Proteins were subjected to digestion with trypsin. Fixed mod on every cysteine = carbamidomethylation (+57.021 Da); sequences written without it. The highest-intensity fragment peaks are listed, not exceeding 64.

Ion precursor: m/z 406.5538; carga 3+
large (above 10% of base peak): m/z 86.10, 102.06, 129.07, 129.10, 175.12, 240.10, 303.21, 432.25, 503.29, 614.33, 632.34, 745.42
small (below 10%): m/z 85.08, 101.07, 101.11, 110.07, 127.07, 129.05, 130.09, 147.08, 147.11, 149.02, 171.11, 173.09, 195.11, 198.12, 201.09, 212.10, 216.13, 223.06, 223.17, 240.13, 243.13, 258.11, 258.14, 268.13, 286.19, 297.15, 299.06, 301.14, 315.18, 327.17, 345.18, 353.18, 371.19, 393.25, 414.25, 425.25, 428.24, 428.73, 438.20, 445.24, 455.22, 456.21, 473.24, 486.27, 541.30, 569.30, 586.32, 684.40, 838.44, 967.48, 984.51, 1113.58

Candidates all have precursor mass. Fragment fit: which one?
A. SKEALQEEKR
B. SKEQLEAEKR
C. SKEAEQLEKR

Which one? B, SKEQLEAEKR. Matched b and y ion counts: 6 for A, 11 for B and 6 for C.

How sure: 98%
What each peak is:
- 86.10: imm L/I
- 101.07: imm Q
- 101.11: imm K
- 102.06: imm E
- 173.09: b3^2
- 175.12: y1
- 198.12: b2-H2O
- 201.09: internal EA
- 216.13: b2
- 240.10: internal EQ-H2O
- 240.13: internal KE-H2O
- 243.13: internal LE
- 258.11: internal EQ
- 258.14: internal KE
- 286.19: y2-NH3
- 303.21: y2
- 327.17: b3-H2O
- 345.18: b3
- 353.18: internal EQL-H2O
- 371.19: internal EQL
- 414.25: y3-H2O
- 428.24: y7-H2O^2
- 428.73: y7-NH3^2
- 432.25: y3
- 445.24: a4
- 455.22: b4-H2O
- 456.21: b4-NH3
- 473.24: b4
- 486.27: y4-NH3
- 503.29: y4
- 569.30: b5-NH3
- 586.32: b5
- 614.33: y5-H2O
- 632.34: y5
- 745.42: y6
- 984.51: y8-H2O